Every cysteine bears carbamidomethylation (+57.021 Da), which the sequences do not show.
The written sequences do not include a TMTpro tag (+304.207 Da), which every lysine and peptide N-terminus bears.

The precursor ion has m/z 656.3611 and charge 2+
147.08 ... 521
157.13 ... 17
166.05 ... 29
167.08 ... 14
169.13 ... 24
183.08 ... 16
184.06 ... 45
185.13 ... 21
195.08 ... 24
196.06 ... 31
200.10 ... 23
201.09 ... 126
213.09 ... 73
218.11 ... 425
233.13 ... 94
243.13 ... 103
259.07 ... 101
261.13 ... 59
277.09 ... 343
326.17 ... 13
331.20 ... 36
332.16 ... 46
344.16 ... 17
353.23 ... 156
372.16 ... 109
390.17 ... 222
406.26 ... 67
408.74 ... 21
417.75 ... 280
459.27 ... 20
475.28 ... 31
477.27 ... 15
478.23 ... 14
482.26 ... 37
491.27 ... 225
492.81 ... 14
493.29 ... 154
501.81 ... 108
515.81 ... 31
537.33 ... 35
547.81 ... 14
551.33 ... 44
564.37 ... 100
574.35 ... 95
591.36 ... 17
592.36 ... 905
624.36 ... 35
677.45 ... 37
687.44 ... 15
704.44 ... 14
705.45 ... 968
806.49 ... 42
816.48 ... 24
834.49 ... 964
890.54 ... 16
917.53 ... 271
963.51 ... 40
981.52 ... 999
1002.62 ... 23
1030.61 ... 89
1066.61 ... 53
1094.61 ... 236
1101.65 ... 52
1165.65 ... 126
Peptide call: TSVLEM[Oxidation]IAQ
Estimated confidence: 99%
Elemental formula: C50[13C]7H99N11[15N]2O19S; Error: +0.0 ppm; Intensity explained: 85%; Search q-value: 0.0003; Observed mass: 1310.708 Da; Stretches of unproven order: none
Fragment ions: 147.08 y1, 157.13 IA-28 internal, 185.13 IA internal, 200.10 y2-18, 201.09 y2-17, 218.11 y2, 233.13 M[Oxidation]I-28 internal, 243.13 LE internal, 259.07 EM[Oxidation]-18 internal, 261.13 M[Oxidation]I internal, 277.09 EM[Oxidation] internal, 331.20 y3, 332.16 M[Oxidation]IA internal, 372.16 LEM[Oxidation]-18 internal, 390.17 LEM[Oxidation] internal, 406.26 b1, 475.28 b2-18, 478.23 y4, 493.29 b2, 564.37 a3, 574.35 b3-18, 592.36 b3, 624.36 precursor-64^2, 677.45 a4, 687.44 b4-18, 705.45 b4, 806.49 a5, 816.48 b5-18, 834.49 b5, 917.53 b6-64, 963.51 b6-18, 981.52 b6, 1030.61 b7-64, 1066.61 a7, 1094.61 b7, 1101.65 b8-64, 1165.65 b8

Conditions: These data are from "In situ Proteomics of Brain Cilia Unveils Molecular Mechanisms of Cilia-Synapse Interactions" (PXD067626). Sampled organism(s): Mus musculus. Enzymatic digestion was performed using trypsin. Fragmentation | HCD.